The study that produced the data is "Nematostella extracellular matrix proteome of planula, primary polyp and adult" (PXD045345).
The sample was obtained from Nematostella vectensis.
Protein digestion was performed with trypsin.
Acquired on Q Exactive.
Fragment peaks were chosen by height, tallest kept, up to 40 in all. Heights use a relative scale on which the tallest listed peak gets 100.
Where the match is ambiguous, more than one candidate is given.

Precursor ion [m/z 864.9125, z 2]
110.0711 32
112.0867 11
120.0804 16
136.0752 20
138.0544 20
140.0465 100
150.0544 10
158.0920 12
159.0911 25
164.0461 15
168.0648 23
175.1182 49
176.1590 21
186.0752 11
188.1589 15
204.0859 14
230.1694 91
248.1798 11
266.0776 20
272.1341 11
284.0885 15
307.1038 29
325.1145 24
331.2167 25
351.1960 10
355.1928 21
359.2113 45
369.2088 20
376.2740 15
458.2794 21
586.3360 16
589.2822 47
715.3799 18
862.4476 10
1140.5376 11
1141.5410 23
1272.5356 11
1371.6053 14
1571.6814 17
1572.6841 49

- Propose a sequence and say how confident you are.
  (+229.16)-EVQEFYDNWNR
Confidence in the match: very strong

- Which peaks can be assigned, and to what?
  cleaved tag (230.1694); y1 (175.1182); y4 (589.2822); b1 (359.2113); a1 (331.2167); imm W (159.0911); b2 (458.2794); imm Y (136.0752); b4 (715.3799); imm F (120.0804); b3 (586.3360); y1-NH3 (158.0920); imm R-NH3 (112.0867); y2-NH3 (272.1341); b7 (1140.5376); b5 (862.4476)

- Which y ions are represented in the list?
  y1 and y4.